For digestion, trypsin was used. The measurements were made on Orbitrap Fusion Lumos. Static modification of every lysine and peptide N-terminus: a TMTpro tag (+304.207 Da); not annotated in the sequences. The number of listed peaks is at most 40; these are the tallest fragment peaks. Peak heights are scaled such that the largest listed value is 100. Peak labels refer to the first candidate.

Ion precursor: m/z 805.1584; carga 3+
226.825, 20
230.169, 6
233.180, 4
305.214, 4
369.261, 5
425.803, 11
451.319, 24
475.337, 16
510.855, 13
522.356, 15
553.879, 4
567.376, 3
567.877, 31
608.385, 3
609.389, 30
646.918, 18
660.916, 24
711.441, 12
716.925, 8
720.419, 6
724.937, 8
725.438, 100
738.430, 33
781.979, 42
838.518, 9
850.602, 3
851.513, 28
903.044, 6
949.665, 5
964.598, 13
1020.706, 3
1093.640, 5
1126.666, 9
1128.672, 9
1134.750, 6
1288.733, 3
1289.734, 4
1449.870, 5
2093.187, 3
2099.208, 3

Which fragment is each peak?
- 451.319: y1
- 522.356: y2
- 609.389: y3
- 738.430: y4
- 851.513: y5
- 964.598: y6
- 1093.640: y7
- 369.261: b1^2+
- 850.602: b2
- 425.803: b2^2+
- 949.665: b3
- 475.337: b3^2+
- 1020.706: b4
- 510.855: b4^2+
- 1134.750: b5
- 567.877: b5^2+
- 660.916: b6^2+
- 1449.870: b7
- 725.438: b7^2+
- 781.979: b8^2+
- 838.518: b9^2+
- 903.044: b10^2+
- 720.419: y4-H2O
- 716.925: b7-NH3^2+
- 305.214: intact tag

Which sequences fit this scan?
1. KIVANWEIIESAK: 0.99

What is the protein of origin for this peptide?
ABC transporter, substrate binding protein (appA, Q6ML31), residues 98 to 110.

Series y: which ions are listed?
y1, y2, y3, y4, y5, y6 and y7.

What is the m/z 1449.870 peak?
The identity of the m/z 1449.870 peak is b7: the first 7 residues (KIVANWE), charge 1+.